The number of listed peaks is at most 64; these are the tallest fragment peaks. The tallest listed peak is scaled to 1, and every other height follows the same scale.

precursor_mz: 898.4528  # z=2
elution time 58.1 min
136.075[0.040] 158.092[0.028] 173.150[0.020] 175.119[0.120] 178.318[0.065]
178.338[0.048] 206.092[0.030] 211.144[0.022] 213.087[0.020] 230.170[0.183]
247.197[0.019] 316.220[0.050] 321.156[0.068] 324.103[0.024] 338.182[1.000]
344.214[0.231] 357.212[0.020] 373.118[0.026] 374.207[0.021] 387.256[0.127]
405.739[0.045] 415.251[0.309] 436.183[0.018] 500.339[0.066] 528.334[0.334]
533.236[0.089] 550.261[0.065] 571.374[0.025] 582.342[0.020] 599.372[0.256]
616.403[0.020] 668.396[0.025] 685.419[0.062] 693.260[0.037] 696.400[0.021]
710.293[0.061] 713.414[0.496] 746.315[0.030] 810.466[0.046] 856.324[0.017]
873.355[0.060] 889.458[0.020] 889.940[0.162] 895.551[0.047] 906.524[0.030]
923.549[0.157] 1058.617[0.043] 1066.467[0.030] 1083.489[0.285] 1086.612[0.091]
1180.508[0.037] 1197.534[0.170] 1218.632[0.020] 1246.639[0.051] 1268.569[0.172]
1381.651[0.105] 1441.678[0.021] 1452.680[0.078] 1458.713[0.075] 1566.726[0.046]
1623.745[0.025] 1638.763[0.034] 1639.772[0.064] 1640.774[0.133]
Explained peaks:
ion	m/z
y(1) +R	175.119
y(2) +Y	338.182
y(4) +PD	550.261
y(5) +C(+57.02)	710.293
y(6) +Y	873.355
y(8) +PL	1083.489
y(9) +N	1197.534
y(10) +A	1268.569
y(11) +L	1381.651
y(12) +A	1452.680
b(1) +(+229.16)-N	344.214
b(2) +A	415.251
b(3) +L	528.334
b(4) +A	599.372
b(5) +N	713.414
b(6) +P	810.466
b(7) +L	923.549
b(8) +Y	1086.612
b(9) +C(+57.02)	1246.639
b(11) +PD	1458.713
y(1)-NH3	158.092
y(2)-NH3	321.156
y(3)-NH3	436.183
y(4)-NH3	533.236
y(5)-NH3	693.260
y(6)-NH3	856.324
y(8)-NH3	1066.467
y(9)-NH3	1180.508
b(4)-NH3	582.342
b(7)-NH3	906.524
a(1)	316.220
a(2)	387.256
a(3)	500.339
a(4)	571.374
a(5)	685.419
a(7)	895.551
a(8)	1058.617
precursor-NH3++	889.940
PL internal	211.144
PD internal	213.087
YC(+57.02) internal	324.103
C(+57.02)PD internal	373.118
PLY internal	374.207
PLYC(+57.02)PD internal	746.315
Y immonium	136.075
tag ion	230.170
Sequence: (+229.16)-NALANPLYC(+57.02)PDYR (secure)
Elemental formula: C77[13C]4H123N20[15N]O23S
Theoretical neutral mass: 1794.8926 Da
Bond coverage: 11 of 12
Source protein: Cytochrome b-c1 complex subunit 2, mitochondrial (UQCRC2, P22695)
Organism: Homo sapiens
Precursor neutral mass: 1794.891 Da
Stretches of unproven order: P10-D11

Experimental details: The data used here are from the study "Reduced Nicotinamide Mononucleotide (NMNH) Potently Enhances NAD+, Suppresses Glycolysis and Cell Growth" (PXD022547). The material is from Homo sapiens. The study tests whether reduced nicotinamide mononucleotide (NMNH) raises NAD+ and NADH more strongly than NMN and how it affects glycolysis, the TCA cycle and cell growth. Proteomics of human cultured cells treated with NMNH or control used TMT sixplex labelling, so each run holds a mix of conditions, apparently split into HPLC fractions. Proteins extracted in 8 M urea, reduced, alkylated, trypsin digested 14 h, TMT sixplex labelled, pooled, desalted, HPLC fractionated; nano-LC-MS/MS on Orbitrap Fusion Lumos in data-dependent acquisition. Sample details: material: cultured cells. Cleaved with trypsin. Tandem mass spectra were obtained on Orbitrap Fusion Lumos by means of HCD fragmentation.